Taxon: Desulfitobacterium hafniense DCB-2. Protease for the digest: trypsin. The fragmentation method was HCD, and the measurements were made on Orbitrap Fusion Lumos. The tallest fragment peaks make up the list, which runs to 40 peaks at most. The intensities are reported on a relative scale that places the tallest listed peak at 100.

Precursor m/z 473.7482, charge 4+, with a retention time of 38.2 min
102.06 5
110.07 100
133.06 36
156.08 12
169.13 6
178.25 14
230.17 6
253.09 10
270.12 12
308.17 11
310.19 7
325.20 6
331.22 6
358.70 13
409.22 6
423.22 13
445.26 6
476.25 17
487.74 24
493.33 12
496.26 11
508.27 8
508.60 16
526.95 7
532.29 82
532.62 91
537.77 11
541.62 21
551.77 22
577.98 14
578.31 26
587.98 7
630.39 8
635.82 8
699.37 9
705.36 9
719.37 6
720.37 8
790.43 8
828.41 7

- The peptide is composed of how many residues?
  Peptide length = 14 residues.

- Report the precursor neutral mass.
  1890.964 Da; that is (m/z − 1.00728) times 4.

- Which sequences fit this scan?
  (tmt)-TNRDEEQPARPVHN
Confidence in the match: 0.99

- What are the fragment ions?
  133.06 [y1], 270.12 [y2], 790.43 [y7], 331.22 [b1], 445.26 [b2], 358.70 [b4++], 423.22 [b5++], 487.74 [b6++], 551.77 [b7++], 635.82 [b9++], 476.25 [b10+++], 508.60 [b11+++], 541.62 [b12+++], 253.09 [y2-NH3], 699.37 [b4-NH3], 828.41 [b5-NH3], 705.36 [b10-NH3++], 325.20 [internal PAR], 102.06 [Imm-E], 110.07 [Imm-H], 230.17 [tag ion]

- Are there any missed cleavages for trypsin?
  The peptide has 1, after R3.

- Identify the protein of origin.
  Protein translocase subunit SecA (secA, Q24MT3), residues 794 to 807.

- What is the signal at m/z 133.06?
  Identity of m/z 133.06: y1 - the last residue (N), charge 1+.